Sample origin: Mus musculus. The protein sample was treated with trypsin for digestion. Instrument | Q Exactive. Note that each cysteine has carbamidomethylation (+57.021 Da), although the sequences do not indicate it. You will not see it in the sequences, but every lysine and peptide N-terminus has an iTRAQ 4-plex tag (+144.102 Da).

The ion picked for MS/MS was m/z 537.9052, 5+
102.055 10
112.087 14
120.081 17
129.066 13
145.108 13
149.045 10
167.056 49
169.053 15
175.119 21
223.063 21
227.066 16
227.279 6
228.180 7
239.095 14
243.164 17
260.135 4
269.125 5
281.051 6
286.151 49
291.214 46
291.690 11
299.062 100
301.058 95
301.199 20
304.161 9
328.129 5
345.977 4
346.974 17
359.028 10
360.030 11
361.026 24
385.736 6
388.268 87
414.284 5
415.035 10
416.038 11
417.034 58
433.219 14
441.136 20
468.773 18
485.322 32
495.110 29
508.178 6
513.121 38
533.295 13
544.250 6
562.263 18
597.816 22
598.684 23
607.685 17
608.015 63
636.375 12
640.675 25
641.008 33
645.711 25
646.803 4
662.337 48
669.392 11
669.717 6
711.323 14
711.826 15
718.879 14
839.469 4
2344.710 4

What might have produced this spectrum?
DIIRQPS[Phospho]EEEIIKLAPPPK, probability 99%

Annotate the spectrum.
- 102.06: immonium E
- 112.09: immonium R-NH3
- 145.11: whole tag
- 243.16: y3++
- 260.14: b1
- 291.21: y1
- 291.69: y4++
- 385.74: b5++
- 388.27: y2
- 468.77: b7-H3PO4++
- 485.32: y3
- 533.30: b8-H3PO4++
- 597.82: b9-H3PO4++
- 640.68: b13+++
- 641.01: b13+++ 13C
- 646.80: b9++
- 662.34: b10-H3PO4++
- 711.32: b10++
- 711.83: b10++ 13C
- 718.88: b11-H3PO4++

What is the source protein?
Astrocytic phosphoprotein PEA-15 (Pea15, Q62048), residues 110 to 128.

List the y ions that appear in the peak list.
y1, y2, y3 and y4.

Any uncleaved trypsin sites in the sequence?
The sequence shows 2: after R4 and K13.